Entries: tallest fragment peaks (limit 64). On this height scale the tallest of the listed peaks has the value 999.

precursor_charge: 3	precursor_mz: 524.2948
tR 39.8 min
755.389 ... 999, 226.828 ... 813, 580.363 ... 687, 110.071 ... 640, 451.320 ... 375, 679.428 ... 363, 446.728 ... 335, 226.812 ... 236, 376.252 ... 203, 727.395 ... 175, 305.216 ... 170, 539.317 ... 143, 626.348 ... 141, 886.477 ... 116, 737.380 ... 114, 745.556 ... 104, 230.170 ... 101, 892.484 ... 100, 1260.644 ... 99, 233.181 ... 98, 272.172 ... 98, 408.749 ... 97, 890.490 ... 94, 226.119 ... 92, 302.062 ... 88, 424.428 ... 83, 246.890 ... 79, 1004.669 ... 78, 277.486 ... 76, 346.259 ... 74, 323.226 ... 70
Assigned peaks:
451.320,y1 +K[TMTpro]
580.363,y2 +E
679.428,y3 +V
408.749,y4^2+ +H
376.252,b1 +[TMTpro]-A
539.317,b2 +Y
626.348,b3 +S
755.389,b4 +E
446.728,b5^2+ +H
737.380,b4-H2O
727.395,a4
110.071,imm(H)
305.216,cleaved tag
Plausible peptides:
1) [TMTpro]-AYSEHVEK[TMTpro] (prob. 99%)
Modified residues: a TMTpro tag on the N-terminus and a TMTpro tag on K8
Molecular formula: C58[13C]14H113N13[15N]4O21
Backbone bonds with an ion: 7 of 7
Residues whose order the peaks leave open: none

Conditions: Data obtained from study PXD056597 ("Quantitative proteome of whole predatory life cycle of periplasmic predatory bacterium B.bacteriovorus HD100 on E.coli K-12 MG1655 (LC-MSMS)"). The sample was prepared from Bdellovibrio bacteriovorus HD100. Conditions of this sample: strain: HD100 and K-12 MG1655; material: cell pellet; genotype: wild type; medium: Ca/HEPES buffer. Protein cleavage by trypsin. Spectra were acquired on Orbitrap Fusion Lumos.